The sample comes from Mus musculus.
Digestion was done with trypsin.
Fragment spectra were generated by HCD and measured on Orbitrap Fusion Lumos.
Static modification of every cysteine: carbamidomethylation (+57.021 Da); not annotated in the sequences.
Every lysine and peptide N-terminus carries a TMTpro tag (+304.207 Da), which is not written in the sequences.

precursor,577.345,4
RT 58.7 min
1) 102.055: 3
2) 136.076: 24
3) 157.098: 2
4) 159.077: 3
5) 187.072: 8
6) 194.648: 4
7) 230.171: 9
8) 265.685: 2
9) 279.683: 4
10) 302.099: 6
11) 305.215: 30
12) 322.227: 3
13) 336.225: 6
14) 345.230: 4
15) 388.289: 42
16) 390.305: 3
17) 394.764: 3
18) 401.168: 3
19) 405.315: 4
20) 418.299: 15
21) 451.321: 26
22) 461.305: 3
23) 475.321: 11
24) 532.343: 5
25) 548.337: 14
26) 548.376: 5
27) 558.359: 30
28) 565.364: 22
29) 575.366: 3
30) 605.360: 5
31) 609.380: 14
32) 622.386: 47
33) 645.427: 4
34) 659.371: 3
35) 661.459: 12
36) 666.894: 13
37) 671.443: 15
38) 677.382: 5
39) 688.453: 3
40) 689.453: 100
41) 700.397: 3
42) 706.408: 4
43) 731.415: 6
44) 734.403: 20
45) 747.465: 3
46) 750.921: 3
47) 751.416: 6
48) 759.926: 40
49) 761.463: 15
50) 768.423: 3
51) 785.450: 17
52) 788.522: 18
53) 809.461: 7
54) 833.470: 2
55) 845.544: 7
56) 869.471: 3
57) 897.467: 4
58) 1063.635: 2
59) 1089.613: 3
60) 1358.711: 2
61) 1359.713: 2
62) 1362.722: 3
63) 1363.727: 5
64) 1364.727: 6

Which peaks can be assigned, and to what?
[(451.321, "y1"), (565.364, "y2"), (622.386, "y3"), (785.450, "y4"), (609.380, "y5(2+)"), (666.894, "y6(2+)"), (731.415, "y7(2+)"), (759.926, "y8(2+)"), (809.461, "y9(2+)"), (418.299, "b1"), (475.321, "b2"), (689.453, "b4"), (788.522, "b5"), (845.544, "b6"), (1089.613, "b8"), (761.463, "b9(2+)"), (548.337, "y2-NH3"), (605.360, "y3-NH3"), (768.423, "y4-NH3"), (750.921, "y8-H2O(2+)"), (751.416, "y8-NH3(2+)"), (558.359, "b3-H2O"), (671.443, "b4-H2O"), (390.305, "a1"), (548.376, "a3"), (661.459, "a4"), (157.098, "int VG"), (159.077, "int GT"), (187.072, "int GE"), (302.099, "int GED"), (401.168, "int VGED"), (659.371, "int EDK-H2O"), (677.382, "int EDK"), (734.403, "int GEDK"), (102.055, "E immonium"), (136.076, "Y immonium"), (305.215, "cleaved tag")]

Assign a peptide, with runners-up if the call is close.
IGTLVGEDKYGNK, 0.99

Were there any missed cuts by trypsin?
1 found, after K9.

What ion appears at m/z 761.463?
Peak at m/z 761.463, assigned b9(2+): the first 9 residues (IGTLVGEDK), charge 2+.

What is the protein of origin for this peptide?
NADH dehydrogenase [ubiquinone] 1 alpha subcomplex subunit 12 (Ndufa12, Q7TMF3), residues 35 to 47.

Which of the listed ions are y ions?
y1, y2, y3, y4, y5, y6, y7, y8 and y9.